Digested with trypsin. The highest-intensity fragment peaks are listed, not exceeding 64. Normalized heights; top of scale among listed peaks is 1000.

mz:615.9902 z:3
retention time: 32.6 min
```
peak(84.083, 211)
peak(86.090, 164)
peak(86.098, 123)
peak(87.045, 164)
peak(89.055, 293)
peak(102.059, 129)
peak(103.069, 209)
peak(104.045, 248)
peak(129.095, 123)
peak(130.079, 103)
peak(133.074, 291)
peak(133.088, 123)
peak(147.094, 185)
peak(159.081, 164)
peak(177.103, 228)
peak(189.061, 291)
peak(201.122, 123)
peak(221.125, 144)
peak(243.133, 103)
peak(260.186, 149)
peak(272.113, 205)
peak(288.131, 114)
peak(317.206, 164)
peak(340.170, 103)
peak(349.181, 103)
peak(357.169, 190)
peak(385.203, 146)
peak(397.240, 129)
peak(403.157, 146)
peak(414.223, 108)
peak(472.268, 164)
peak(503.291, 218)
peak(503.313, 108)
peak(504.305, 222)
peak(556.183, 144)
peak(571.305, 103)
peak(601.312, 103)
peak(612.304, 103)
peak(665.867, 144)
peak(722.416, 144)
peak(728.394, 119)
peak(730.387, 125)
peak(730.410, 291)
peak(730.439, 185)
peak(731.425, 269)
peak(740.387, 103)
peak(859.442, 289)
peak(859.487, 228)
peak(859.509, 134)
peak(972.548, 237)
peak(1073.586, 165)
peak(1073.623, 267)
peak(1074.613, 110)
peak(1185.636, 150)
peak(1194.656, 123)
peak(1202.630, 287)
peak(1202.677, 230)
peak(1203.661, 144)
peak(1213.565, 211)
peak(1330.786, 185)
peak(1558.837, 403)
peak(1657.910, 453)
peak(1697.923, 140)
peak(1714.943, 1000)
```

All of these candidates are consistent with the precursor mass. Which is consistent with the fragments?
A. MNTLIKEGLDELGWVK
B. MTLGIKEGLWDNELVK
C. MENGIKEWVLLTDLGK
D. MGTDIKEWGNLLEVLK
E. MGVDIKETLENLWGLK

MGVDIKETLENLWGLK (E).

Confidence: near certain, 99%
Fragment ions: 86.098 imm L/I, 288.131 b3, 385.203 internal GVDI, 403.157 b4, 503.291 y4, 665.867 y11^2+, 722.416 y12^2+, 730.439 y6, 972.548 y8, 1073.586 y9, 1185.636 y10-NH3, 1202.630 y10, 1213.565 b11-NH3, 1558.837 y13, 1657.910 y14, 1697.923 y15-NH3, 1714.943 y15